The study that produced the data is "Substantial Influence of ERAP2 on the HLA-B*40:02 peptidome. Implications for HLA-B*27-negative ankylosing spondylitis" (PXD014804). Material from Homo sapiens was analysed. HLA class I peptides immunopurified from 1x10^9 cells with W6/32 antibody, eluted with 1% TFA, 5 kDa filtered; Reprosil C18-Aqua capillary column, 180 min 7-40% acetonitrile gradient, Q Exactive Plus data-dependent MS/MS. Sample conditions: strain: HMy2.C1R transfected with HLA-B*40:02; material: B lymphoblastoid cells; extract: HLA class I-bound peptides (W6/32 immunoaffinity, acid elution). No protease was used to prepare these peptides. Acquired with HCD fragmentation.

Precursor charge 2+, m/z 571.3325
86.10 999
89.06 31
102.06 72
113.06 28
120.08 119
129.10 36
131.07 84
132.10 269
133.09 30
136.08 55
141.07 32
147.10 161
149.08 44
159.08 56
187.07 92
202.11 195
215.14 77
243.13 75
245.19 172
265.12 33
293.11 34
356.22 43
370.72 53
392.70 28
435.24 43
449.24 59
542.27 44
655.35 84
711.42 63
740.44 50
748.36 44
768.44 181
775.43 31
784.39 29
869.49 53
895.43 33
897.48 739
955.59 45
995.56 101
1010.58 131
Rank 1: GEAQRLIEIL
Conf.: almost certain, 99%
Next best: none
Chemical formula: C50H88N14O16; Precursor error: +0.2 ppm; Matched intensity: 68%; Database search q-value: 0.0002; Protein match: Ribosome-binding protein 1 (RRBP1, Q9P2E9); Residues: 665-674; Species: Homo sapiens
Fragment assignments:
- 132.10: y1 +L
- 245.19: y2 +I
- 955.59: y8
- 187.07: b2 +GE
- 542.27: b5 +AQR
- 655.35: b6 +L
- 768.44: b7 +I
- 897.48: b8 +E
- 449.24: b8^2
- 356.22: y3-H2O
- 159.08: a2
- 740.44: a7
- 869.49: a8
- 215.14: internal-IE-CO
- 243.13: internal-IE
- 86.10: immonium L/I
- 102.06: immonium E